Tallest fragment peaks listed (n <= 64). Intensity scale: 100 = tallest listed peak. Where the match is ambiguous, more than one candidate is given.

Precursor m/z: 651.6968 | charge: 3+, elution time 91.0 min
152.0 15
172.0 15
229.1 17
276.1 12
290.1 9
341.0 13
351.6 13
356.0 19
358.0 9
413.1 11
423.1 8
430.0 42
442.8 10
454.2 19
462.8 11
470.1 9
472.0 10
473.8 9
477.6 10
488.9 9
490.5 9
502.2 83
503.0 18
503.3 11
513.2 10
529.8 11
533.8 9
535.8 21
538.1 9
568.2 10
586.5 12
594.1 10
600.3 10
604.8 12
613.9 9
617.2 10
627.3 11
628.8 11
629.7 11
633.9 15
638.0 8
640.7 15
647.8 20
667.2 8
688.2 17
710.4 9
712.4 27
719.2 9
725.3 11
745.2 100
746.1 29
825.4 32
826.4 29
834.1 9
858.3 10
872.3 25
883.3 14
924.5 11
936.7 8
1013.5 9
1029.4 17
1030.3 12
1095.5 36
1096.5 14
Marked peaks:
276.1 → y2 +TR
502.2 → y4 +PE
617.2 → y5 +D
688.2 → y6 +A
745.2 → y7 +G
858.3 → y8 +L
430.0 → y8++
1029.4 → y10 +GN
712.4 → b7
825.4 → b8 +L
924.5 → b9 +V
462.8 → b9++
1095.5 → b11 +GN
604.8 → b12++ +L
503.0 → y4 13C
746.1 → y7 13C
1030.3 → y10 13C
1096.5 → b11 13C
Candidate: ASVNKVILVGNLGADPETR (confidence 0.99)
PTMs: none | Elemental formula: C84H145N25O28 | Calculated monoisotopic mass: 1952.0691 Da | Precursor mass error: -0.3 ppm | Bonds covered: 9 of 18 | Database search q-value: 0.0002 | Order not fixed by the main ion series: A1-I7, G10-N11, P16-E17, T18-R19

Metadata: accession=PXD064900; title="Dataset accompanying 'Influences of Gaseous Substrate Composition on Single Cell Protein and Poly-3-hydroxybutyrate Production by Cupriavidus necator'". Sample species: Cupriavidus necator H16. Experimental condition: strain: H16 (ATCC 17699); material: cell pellet; medium: defined minimal medium DSM 55 modified. Enzymatic digestion was performed using trypsin. The experiment used Orbitrap Fusion Lumos as its mass spectrometer. Expect fragment mass errors of up to 0.5 m/z.